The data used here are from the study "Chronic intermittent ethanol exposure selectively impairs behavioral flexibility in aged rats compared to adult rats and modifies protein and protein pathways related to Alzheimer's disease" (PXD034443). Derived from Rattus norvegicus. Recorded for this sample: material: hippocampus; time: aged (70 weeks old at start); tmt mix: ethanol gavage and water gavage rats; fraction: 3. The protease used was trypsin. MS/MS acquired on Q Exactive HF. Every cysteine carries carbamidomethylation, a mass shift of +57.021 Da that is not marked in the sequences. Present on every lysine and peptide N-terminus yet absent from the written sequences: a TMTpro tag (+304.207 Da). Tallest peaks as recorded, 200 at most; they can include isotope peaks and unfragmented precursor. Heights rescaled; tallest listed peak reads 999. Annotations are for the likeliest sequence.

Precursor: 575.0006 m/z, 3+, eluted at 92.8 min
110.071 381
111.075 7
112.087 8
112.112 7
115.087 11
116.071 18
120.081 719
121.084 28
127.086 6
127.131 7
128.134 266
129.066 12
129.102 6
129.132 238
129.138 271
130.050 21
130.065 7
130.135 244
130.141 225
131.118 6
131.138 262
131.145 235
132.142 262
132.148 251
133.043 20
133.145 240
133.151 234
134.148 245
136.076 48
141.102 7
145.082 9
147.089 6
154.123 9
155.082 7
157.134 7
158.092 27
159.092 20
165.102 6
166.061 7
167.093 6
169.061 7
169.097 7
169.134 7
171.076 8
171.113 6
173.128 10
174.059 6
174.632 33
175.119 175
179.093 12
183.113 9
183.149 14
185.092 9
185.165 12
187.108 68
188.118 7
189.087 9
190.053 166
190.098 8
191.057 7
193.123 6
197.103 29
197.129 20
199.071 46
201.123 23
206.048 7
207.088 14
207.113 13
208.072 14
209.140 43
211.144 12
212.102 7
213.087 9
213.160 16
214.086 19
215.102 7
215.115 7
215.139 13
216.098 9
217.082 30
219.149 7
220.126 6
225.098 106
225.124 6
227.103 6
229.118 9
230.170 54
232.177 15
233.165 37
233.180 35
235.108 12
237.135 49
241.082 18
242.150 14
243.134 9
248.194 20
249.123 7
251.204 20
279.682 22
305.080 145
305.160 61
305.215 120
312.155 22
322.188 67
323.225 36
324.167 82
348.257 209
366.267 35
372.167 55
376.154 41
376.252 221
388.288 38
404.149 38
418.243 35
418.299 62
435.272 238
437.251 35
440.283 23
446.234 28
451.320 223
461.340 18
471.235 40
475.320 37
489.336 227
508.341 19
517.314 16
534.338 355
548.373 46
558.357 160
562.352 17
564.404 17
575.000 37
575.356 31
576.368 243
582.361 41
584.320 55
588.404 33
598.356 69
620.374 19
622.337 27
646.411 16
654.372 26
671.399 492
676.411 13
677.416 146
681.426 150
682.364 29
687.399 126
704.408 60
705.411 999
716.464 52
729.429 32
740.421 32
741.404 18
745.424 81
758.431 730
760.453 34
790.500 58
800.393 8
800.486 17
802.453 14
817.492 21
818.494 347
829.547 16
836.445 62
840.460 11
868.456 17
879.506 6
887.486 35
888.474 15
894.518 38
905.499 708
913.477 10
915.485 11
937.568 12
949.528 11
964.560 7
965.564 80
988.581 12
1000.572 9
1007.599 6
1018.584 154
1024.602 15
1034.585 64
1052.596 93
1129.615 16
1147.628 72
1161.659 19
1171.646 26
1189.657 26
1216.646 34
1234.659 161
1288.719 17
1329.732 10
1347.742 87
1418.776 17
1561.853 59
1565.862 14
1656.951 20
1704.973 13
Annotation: 110.071 imm H; 111.075 imm H M+1; 112.087 imm R-NH3; 120.081 imm F; 121.084 imm F M+1; 127.131 reporter; 128.134 reporter; 129.132 reporter; 129.138 reporter; 130.135 reporter; 130.141 reporter; 131.138 reporter; 131.145 reporter; 132.142 reporter; 132.148 reporter; 133.145 reporter; 133.151 reporter; 134.148 reporter; 158.092 y1-NH3; 173.128 internal-LS-CO; 175.119 y1; 183.113 internal-LS-H2O; 185.165 internal-VL-CO; 189.087 internal-SE-CO; 197.103 internal-SH-CO; 199.071 internal-SE-H2O; 201.123 internal-LS; 207.088 internal-SH-H2O; 207.113 internal-FS-CO; 209.140 internal-HV-CO; 213.160 internal-VL; 215.139 internal-EI-CO; 217.082 internal-SE; 225.098 internal-SH; 225.124 internal-EI-H2O; 235.108 internal-FS; 237.135 internal-HV; 243.134 internal-EI; 305.160 y2-NH3; 305.215 whole tag; 322.188 y2; 324.167 internal-SHV; 348.257 a1; 372.167 internal-FSH; 376.252 b1; 418.243 y3-NH3; 435.272 y3; 437.251 internal-SHVL; 461.340 a2; 471.235 internal-FSHV; 489.336 b2; 517.314 y4-NH3; 534.338 y4; 548.373 a3; 558.357 b3-H2O; 575.000 precursor+++; 654.372 y5-NH3; 671.399 y5; 677.416 a4; 687.399 b4-H2O; 705.411 b4; 740.421 y6-H2O; 741.404 y6-NH3; 758.431 y6; 790.500 a5; 800.486 b5-H2O; 818.494 b5; 887.486 y7-H2O; 888.474 y7-NH3; 905.499 y7; 937.568 a6; 965.564 b6; 1000.572 y8-H2O; 1018.584 y8; 1024.602 a7; 1034.585 b7-H2O; 1052.596 b7; 1129.615 y9-H2O; 1147.628 y9; 1161.659 a8; 1171.646 b8-H2O; 1189.657 b8; 1216.646 y10-H2O; 1234.659 y10; 1288.719 b9; 1329.732 y11-H2O; 1347.742 y11
Call: ALSEIFSHVLFR
Chance of being right: 99%
PTMs: only the fixed ones
Molecular formula: C75[13C]7H128N18[15N]2O20
Explained intensity: 78%
Bonds covered: 11 of 11
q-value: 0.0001
Protein's organism: Rattus norvegicus
Measured neutral mass: 1721.980 Da
Order not shown by the fragments: none